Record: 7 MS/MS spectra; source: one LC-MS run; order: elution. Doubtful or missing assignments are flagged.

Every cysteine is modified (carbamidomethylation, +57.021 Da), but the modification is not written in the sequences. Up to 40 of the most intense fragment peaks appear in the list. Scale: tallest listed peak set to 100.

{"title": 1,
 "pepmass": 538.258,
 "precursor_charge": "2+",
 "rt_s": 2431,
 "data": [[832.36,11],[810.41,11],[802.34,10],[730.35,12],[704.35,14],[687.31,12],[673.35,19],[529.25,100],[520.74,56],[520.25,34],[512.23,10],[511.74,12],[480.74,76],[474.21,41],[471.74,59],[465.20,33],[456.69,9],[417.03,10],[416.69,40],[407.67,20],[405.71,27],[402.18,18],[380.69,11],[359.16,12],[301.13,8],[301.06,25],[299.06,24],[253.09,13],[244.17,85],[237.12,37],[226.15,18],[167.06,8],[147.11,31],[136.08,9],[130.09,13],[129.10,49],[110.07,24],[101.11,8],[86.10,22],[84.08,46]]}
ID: DHIIISDPK + a calcium ion in place of two protons (+37.947 Da) (site open) (90%)
Peak labels: 529.25 parent-H2O++ | 244.17 y2 | 480.74 y8++ | 471.74 y8-H2O++ | 129.10 y1-H2O | 84.08 immonium K-NH3 | 465.20 b8++ | 147.11 y1 | 110.07 immonium H | 86.10 immonium L/I | 407.67 b7-H2O++ | 226.15 y2-H2O | 130.09 y1-NH3 | 253.09 b2 | 101.11 immonium K

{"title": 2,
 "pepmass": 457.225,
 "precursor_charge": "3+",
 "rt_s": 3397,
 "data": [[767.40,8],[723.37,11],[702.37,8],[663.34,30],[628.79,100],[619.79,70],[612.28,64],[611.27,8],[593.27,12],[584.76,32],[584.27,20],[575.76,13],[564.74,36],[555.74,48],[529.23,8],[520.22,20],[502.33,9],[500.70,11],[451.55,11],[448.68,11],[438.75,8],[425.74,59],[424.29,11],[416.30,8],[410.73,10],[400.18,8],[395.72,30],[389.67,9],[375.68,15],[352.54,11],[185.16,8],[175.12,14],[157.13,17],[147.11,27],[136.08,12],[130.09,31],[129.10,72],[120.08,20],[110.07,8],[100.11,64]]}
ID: IAQAVQEMWKK and a calcium ion in place of two protons (+37.947 Da), position not fixed by the fragments (30%)
Peak labels: 628.79 y10++ | 129.10 y1-H2O | 619.79 y10-H2O++ | 612.28 b10++ | 584.76 y9-NH3++ | 130.09 y1-NH3 | 147.11 y1 | 584.27 y9-H2O++ | 157.13 a2 | 593.27 y9++ | 451.55 parent-NH3+++

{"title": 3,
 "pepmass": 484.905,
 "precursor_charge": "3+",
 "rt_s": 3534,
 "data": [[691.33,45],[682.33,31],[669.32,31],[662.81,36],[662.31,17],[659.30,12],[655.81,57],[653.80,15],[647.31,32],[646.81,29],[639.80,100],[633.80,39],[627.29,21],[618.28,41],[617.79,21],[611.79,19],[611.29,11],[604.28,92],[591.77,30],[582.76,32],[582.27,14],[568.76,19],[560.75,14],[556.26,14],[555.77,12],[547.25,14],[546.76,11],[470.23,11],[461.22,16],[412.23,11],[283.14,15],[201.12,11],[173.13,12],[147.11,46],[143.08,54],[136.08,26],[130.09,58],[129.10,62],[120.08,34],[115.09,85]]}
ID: unknown

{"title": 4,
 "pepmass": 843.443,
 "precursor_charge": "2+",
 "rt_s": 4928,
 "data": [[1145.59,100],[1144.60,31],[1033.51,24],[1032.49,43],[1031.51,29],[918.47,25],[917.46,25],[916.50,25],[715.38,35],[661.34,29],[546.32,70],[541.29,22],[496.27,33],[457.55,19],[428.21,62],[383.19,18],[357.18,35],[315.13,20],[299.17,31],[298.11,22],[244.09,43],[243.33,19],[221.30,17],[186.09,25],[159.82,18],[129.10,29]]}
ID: LANEILDAANN(deam)TGAAVK (85%)
Modified residues: deamidation on N11
Peak labels: 1145.59 y12 | 546.32 y6 | 428.21 b4 | 1032.49 y11 | 244.09 NE internal | 357.18 NEI internal | 299.17 b3 | 129.10 y1-H2O | 661.34 y7 | 917.46 y10 | 186.09 AN internal | 541.29 b5 | 315.13 ANE internal

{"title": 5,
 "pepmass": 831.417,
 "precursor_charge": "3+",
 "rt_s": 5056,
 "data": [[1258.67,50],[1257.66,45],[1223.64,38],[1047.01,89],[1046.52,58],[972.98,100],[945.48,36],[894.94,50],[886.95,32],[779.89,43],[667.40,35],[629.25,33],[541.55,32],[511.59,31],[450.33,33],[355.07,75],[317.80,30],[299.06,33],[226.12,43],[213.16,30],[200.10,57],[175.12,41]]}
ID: EAAQFGVETSDVSLNFEKVQHR at M+1 (90%)
Modified residues: none
Peak labels: 972.98 y17++ | 1047.01 y18++ iso1 | 1046.52 y18++ | 1258.67 y10 iso1 | 894.94 y15++ | 1257.66 y10 | 779.89 y13++ | 175.12 y1 | 667.40 y5

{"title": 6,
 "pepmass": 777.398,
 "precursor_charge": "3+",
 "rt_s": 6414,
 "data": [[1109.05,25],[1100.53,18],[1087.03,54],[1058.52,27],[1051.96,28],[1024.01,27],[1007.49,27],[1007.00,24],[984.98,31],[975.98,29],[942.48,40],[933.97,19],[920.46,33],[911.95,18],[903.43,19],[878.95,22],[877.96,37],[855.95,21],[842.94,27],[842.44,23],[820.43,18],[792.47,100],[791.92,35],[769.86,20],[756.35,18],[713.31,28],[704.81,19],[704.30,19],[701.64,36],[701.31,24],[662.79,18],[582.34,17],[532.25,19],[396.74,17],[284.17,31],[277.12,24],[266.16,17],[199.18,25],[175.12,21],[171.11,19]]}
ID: LGFEEATPIQAETIPLGLQHK, carrying a potassium ion in place of a proton (+37.956 Da) at an undetermined site (90%)
Peak labels: 792.47 y7 | 942.48 y17++ | 877.96 y16++ | 791.92 y14++ | 284.17 y2 | 842.94 y15++ iso1 | 1109.05 y20++ | 1007.00 y18++ | 842.44 y15++ | 171.11 b2 | 933.97 y17-NH3++ | 1100.53 y20-NH3++ | 582.34 y5 | 396.74 y7++ | 266.16 y2-H2O

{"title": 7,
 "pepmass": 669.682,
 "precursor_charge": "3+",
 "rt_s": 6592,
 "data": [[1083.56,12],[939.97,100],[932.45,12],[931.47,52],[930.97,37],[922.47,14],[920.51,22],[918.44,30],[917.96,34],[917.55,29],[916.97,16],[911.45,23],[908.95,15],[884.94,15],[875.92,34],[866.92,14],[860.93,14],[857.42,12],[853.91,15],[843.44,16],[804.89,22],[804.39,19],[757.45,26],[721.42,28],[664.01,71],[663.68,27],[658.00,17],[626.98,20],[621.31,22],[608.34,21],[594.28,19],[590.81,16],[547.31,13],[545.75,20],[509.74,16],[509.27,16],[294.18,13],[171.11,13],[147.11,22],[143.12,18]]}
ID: KGTLNVEFYPVLVGSAFK, carrying a calcium ion in place of two protons (+37.947 Da) at an undetermined site (90%)
Peak labels: 939.97 y17++ | 664.01 parent-NH3+++ | 931.47 y17-NH3++ | 930.97 b17++ | 917.55 y9 | 721.42 y7 | 663.68 parent-H2O+++ | 911.45 y16++ | 147.11 y1 | 804.89 y14++ iso1 | 608.34 y6 | 545.75 b9++ | 626.98 y17+++ | 804.39 y14++ | 594.28 b10++ | 509.27 y5 | 860.93 y15++ | 294.18 y2 | 857.42 b16++

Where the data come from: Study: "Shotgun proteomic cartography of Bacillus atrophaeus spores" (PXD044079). Organism of origin: Bacillus atrophaeus ATCC 9372. Recorded for this sample: strain: ATCC 9372; material: spores; extract: SDS-PAGE single band, trypsin digest. Enzyme: trypsin. Instrument | Q Exactive HF.